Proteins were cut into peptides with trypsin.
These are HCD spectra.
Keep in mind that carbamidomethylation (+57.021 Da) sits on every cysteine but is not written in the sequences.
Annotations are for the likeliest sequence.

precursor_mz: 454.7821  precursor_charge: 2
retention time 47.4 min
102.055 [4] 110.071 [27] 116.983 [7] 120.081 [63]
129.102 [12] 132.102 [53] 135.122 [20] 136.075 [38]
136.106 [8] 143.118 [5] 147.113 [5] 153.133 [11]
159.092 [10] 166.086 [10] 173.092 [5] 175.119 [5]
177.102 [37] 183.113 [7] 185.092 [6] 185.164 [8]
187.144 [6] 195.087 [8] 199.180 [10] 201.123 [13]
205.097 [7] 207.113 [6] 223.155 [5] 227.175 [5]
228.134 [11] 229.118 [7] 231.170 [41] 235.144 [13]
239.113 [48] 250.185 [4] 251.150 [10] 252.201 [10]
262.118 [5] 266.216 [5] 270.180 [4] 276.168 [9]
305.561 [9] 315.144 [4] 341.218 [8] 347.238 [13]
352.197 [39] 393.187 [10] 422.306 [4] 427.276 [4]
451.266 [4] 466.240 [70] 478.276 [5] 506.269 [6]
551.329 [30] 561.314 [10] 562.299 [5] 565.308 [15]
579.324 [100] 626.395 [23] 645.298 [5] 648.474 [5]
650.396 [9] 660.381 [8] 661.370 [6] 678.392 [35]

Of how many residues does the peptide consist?
8 residues long.

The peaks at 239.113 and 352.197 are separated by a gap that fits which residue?
With a residue mass of 113.084, leucine or isoleucine (L/I) matches the gap of 113.084.

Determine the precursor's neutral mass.
First m/z − 1.00728, then × 2: 907.550 Da.

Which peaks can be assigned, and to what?
- y1 +I, 132.102
- y2 +V, 231.170
- b2 +TH, 239.113
- b3 +I, 352.197
- b4 +N, 466.240
- b5 +I, 579.324
- b6 +V, 678.392
- b5-H2O, 561.314
- b5-NH3, 562.299
- b6-H2O, 660.381
- b6-NH3, 661.370
- a5, 551.329
- a6, 650.396
- int. HI-CO, 223.155
- int. IN, 228.134
- int. HI, 251.150
- int. INI, 341.218
- int. HINI, 478.276
- immonium H, 110.071

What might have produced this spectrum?
THINIVVI (99%)